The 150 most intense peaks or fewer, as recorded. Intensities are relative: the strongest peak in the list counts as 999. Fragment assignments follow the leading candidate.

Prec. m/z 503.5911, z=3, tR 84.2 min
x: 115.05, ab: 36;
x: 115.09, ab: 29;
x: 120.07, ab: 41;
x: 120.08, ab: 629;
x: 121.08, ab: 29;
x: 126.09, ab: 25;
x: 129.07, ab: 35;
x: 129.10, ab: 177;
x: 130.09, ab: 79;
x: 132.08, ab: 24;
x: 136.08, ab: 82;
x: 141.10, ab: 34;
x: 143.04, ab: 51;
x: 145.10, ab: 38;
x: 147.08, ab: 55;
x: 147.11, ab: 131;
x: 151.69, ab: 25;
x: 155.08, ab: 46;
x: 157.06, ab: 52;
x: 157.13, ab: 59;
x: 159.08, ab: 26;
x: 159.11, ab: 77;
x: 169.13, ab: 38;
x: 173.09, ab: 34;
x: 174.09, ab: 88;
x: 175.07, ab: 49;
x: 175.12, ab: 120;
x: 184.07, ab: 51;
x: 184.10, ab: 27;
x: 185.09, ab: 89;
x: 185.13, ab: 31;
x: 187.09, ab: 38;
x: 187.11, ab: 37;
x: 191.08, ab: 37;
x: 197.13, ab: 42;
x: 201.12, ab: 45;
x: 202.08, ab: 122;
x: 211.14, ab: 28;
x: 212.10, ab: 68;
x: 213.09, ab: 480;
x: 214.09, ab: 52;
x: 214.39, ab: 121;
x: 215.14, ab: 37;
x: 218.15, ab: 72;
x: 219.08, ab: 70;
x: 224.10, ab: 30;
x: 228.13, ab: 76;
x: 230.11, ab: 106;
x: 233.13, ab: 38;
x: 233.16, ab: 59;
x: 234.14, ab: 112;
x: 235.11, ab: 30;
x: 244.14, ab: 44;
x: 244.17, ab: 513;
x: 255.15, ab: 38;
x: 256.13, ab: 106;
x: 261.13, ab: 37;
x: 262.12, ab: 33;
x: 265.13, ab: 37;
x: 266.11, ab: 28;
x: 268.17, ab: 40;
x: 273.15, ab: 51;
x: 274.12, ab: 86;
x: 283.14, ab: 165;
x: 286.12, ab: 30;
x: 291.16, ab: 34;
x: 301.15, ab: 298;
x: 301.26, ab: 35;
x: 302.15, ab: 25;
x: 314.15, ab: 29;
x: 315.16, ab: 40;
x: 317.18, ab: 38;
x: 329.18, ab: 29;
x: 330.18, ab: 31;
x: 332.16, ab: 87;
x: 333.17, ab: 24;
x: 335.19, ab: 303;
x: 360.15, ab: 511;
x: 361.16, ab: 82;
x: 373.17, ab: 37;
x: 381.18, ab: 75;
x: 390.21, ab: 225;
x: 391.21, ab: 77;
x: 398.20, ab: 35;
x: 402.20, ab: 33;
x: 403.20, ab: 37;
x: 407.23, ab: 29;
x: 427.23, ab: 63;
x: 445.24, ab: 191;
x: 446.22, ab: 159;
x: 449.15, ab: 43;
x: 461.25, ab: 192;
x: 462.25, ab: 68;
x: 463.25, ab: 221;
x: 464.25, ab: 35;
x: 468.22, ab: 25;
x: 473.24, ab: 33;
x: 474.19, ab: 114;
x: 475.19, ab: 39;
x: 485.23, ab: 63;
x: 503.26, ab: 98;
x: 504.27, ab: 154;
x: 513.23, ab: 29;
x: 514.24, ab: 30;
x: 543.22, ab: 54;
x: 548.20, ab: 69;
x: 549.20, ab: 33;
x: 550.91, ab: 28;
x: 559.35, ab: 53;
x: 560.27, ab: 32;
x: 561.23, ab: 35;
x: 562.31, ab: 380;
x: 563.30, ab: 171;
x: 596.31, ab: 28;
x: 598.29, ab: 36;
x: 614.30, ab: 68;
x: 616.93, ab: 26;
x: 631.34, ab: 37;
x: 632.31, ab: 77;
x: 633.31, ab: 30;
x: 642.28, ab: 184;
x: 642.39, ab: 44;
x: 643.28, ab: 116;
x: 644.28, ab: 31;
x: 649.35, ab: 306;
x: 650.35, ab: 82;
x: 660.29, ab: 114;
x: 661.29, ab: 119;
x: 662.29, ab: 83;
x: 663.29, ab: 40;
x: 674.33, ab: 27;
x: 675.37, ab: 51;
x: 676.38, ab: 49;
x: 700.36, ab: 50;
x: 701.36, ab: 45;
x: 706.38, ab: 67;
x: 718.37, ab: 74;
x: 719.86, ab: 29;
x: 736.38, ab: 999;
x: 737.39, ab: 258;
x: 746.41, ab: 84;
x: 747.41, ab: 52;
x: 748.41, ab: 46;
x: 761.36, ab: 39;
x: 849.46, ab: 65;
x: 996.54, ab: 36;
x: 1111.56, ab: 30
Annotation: [(736.38, "y7"), (120.08, "imm F"), (360.15, "PDF internal"), (213.09, "PD internal"), (562.31, "y5"), (649.35, "y6"), (335.19, "y3"), (301.15, "b3"), (737.39, "y7 isotope"), (463.25, "y4"), (445.24, "y4-H2O"), (642.28, "b6-H2O"), (129.10, "y1-H2O"), (283.14, "b3-H2O"), (446.22, "y4-NH3"), (147.11, "y1"), (202.08, "b2"), (643.28, "b6-NH3"), (660.29, "b6"), (234.14, "y2"), (230.11, "QT internal"), (185.09, "PD-CO internal"), (174.09, "a2"), (361.16, "PDF internal isotope"), (650.35, "y6 isotope"), (130.09, "y1-NH3"), (159.11, "SV-CO internal"), (228.13, "VQ internal"), (381.18, "b4-NH3"), (718.37, "y7-H2O"), (212.10, "QT-H2O internal"), (849.46, "y8"), (485.23, "a5"), (147.08, "SS-CO internal"), (157.06, "SS-H2O internal"), (214.09, "PD internal isotope"), (273.15, "a3"), (184.07, "b2-H2O"), (175.07, "SS internal"), (201.12, "IS internal"), (197.13, "VP internal"), (169.13, "VP-CO internal"), (317.18, "y3-H2O"), (187.11, "SV internal"), (631.34, "y6-H2O"), (996.54, "y9"), (464.25, "y4 isotope"), (398.20, "b4"), (473.24, "PDFI internal"), (560.27, "PDFIS internal"), (644.28, "b6-NH3 isotope"), (1111.56, "y10"), (513.23, "b5"), (121.08, "imm F isotope"), (329.18, "VQT internal")]
First choice: NSVPDFISSVQTSK
Confidence: confident, 99%
Chemical formula: C65H105N17O24
Matched intensity: 59%
Cleavages seen: 12 of 13
From protein: ATP synthase subunit alpha, chloroplastic (atpA, R9ZVT0)
Neutral mass: 1507.751 Da
Order not fixed by the main ion series: N1-S2
Probably mixed in: M(+15.99)AAEEIVALTAGGTR [z=3] - y1 175.12, b2 219.08, y4 390.21, y5 461.25, b5 548.20, y8 746.41

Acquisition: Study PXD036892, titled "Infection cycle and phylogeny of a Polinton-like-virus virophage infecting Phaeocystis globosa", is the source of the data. Sample conditions: method: Q Exactive HF. The proteins had been digested by trypsin. Fragmentation: HCD.